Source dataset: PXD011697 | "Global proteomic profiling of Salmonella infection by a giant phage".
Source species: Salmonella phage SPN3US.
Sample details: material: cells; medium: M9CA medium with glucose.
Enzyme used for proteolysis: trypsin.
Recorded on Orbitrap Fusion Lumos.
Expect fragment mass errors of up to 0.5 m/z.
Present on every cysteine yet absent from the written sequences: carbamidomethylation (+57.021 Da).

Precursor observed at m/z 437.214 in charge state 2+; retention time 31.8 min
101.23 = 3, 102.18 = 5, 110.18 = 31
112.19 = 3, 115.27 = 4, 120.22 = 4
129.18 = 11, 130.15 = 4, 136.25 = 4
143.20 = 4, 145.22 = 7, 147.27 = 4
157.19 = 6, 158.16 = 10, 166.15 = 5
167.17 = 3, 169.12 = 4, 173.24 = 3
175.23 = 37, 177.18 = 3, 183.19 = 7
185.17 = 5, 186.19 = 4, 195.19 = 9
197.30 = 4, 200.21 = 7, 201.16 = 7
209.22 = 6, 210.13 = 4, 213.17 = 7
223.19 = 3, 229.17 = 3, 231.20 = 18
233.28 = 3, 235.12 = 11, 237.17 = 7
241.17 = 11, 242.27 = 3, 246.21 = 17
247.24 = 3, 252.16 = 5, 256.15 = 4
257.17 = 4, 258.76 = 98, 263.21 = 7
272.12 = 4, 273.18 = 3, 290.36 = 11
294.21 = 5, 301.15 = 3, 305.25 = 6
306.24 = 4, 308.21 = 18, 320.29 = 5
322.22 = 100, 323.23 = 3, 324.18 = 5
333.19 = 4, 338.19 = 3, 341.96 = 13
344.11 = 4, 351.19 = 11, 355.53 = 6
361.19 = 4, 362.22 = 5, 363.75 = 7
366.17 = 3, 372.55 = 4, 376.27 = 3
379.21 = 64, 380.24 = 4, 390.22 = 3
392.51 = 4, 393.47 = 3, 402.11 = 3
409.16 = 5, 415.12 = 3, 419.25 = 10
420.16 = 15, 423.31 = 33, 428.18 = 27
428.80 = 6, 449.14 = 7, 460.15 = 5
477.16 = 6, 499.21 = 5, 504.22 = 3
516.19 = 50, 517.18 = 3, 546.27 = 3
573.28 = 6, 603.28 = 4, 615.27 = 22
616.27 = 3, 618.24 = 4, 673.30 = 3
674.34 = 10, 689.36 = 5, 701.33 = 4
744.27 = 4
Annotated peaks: immonium H at 110.18 | y1-NH3 at 158.16 | y1 at 175.23 | a2 at 231.20 | b2-H2O at 241.17 | y4²⁺ at 258.76 | y5²⁺ at 308.21 | y2 at 322.22 | y3 at 379.21 | y3+i at 380.24 | parent-H2O²⁺ at 428.18 | b4-H2O at 477.16 | y4 at 516.19 | y4+i at 517.18 | y5 at 615.27 | y5+i at 616.27
Peptide: EEVHGFR - near certain
PTMs: none | Calculated monoisotopic mass: 872.4141 Da | Share of listed intensity explained: 52% | Bond coverage: 5 of 6 | Observed mass: 872.413 Da | Order not fixed by the main ion series: none